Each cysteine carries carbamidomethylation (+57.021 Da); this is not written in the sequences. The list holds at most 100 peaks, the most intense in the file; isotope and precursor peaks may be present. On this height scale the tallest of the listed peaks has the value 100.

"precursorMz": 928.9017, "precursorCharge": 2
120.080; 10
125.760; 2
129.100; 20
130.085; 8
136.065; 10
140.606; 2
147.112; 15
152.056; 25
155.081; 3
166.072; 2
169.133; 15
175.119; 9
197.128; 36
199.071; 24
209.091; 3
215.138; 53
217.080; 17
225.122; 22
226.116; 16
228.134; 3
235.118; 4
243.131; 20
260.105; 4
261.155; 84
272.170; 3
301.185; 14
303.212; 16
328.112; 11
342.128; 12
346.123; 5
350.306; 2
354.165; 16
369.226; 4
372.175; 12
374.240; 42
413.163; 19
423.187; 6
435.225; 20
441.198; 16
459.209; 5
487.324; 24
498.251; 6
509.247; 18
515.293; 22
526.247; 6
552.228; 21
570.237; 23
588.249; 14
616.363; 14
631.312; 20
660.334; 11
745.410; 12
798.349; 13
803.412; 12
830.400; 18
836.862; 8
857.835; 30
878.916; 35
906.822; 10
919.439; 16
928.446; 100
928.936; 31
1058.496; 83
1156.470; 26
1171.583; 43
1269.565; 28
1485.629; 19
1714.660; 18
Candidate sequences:
1) EIESEIDS(ph)EEELINK	99%
Monoisotopic mass: 1855.7976 Da; Mass error: -4.7 ppm; Explained intensity: 52%; Bond coverage: 11 of 14; Protein's organism: Homo sapiens; Observed mass: 1855.789 Da; Residues the ladder does not order: E1-I2, D7-E9
Labelled peaks:
y2+: 261.155
y9-H3PO4+: 1058.496
a2+: 215.138
y10-H3PO4+: 1171.583
y3+: 374.240
y10+: 1269.565
y9+: 1156.470
y4+: 487.324
internal-ES-H2O: 199.071
b5-H2O+: 570.237
b2-H2O+: 225.122
y1-H2O+: 129.100
b2+: 243.131
y12+: 1485.629
internal-ES: 217.080
b3-H2O+: 354.165
b4-H2O+: 441.198
y1+: 147.112
y5+: 616.363
b5+: 588.249
b7-H2O+: 798.349
b3+: 372.175
y6+: 745.410
internal-ESE-H2O: 328.112
y1-NH3+: 130.085
internal-ESE: 346.123
b4+: 459.209
internal-IN: 228.134

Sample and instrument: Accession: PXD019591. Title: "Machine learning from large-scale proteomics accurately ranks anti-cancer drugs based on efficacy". The sample was sourced from Homo sapiens. Sample conditions: material: cancer cell line. Digestion of the proteins employed trypsin. For these measurements the instrument was Q Exactive Plus.